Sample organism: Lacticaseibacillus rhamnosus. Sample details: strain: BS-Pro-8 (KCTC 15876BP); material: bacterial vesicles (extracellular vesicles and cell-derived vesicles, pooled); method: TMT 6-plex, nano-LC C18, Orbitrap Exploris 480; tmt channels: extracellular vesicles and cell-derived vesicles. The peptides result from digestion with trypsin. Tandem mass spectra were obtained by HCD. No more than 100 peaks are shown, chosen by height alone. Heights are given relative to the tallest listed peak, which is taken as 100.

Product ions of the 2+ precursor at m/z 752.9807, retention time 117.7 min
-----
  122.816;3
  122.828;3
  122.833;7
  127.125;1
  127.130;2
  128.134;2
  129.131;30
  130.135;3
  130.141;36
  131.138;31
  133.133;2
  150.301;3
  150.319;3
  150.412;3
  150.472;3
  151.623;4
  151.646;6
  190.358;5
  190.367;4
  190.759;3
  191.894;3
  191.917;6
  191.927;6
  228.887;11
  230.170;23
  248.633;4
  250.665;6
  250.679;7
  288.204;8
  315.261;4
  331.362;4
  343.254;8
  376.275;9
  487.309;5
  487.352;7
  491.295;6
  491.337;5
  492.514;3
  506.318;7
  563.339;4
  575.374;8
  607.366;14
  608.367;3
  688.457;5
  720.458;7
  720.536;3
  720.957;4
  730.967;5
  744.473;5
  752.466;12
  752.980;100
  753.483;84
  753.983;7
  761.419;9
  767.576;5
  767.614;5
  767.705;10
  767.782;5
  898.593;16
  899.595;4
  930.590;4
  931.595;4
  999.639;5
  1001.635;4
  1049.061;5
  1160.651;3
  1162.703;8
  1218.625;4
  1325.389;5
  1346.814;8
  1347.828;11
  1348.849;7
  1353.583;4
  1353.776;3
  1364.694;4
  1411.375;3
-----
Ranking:
1. [+229.1629]-LYTPILAQK[+229.1629] (almost certain, 99%)
Modifications: a TMT 6/10/11-plex tag on the N-terminus and a TMT 6/10/11-plex tag on K9
Formula: C66[13C]8H123N13[15N]2O17
Theoretical neutral mass: 1503.9430 Da
Mass error: +2.5 ppm
Backbone bonds with an ion: 6 of 8
Precursor neutral mass: 1503.947 Da
Ions assigned: y1 +K[+229.1629] = 376.275, y3 +AQ = 575.374, y4 +L = 688.457, y6 +PI = 898.593, y7 +T = 999.639, y8 +Y = 1162.703, b1 +[+229.1629]-L = 343.254, b2 +Y = 506.318, b3 +T = 607.366, b6 +PIL = 930.590, y2-NH3 = 487.309, a1 = 315.261, parent-NH3^2+ = 744.473, parent^2+ = 752.980, whole tag = 230.170, reporter ion = 127.125, reporter ion = 127.130, reporter ion = 128.134, reporter ion = 129.131, reporter ion = 130.135, reporter ion = 130.141, reporter ion = 131.138, b3 13C = 608.367, parent^2+ 13C = 753.483, parent^2+ 13C2 = 753.983, y6 13C = 899.595, b6 13C = 931.595